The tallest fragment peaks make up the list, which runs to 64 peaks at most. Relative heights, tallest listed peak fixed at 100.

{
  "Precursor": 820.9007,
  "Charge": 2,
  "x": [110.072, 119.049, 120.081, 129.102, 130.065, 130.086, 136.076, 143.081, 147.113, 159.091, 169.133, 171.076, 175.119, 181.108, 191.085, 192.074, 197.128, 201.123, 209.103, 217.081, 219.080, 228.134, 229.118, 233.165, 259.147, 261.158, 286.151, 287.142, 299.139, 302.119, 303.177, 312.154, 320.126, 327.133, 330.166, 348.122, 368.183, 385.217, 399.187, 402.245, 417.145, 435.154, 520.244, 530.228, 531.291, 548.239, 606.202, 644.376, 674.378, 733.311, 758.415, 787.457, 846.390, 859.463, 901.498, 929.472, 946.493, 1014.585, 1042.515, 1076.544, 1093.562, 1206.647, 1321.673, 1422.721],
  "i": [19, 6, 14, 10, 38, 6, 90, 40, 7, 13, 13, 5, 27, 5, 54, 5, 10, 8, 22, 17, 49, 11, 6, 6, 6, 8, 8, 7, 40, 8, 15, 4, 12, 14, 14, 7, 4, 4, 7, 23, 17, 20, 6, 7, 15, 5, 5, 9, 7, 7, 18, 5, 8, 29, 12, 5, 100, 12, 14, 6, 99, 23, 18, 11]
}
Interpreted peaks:
175.119  y1 +R
303.177  y2 +Q
402.245  y3 +V
531.291  y4 +E
644.376  y5 +L
758.415  y6 +N
859.463  y7 +T
946.493  y8 +S
1093.562  y9 +F
1206.647  y10 +L
1321.673  y11 +D
1422.721  y12 +T
219.080  b2 +SM
320.126  b3 +T
435.154  b4 +D
548.239  b5 +L
286.151  y2-NH3
385.217  y3-NH3
929.472  y8-NH3
1076.544  y9-NH3
302.119  b3-H2O
417.145  b4-H2O
530.228  b5-H2O
191.085  a2
520.244  a5
201.123  internal-DL-CO
217.081  internal-TD
228.134  internal-NL
229.118  internal-DL
233.165  internal-LF-CO
261.158  internal-LF
312.154  internal-TDL-H2O
330.166  internal-TDL
348.122  internal-MTD
120.081  imm. F
Rank 1: SMTDLFSTNLEVQR
Probability: 99%
Other contenders: nothing close
Molecular formula: C69H113N19O25S; Monoisotopic mass: 1639.7876 Da; Error: -0.4 ppm; Precursor neutral mass: 1639.787 Da; Stretches of unproven order: S1-M2

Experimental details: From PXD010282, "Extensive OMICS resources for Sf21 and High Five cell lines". The study's record names Spodoptera frugiperda and Trichoplusia ni. Proteolysis: trypsin. Processing: isotope clusters collapsed and converted to charge 1; other peaks left as measured.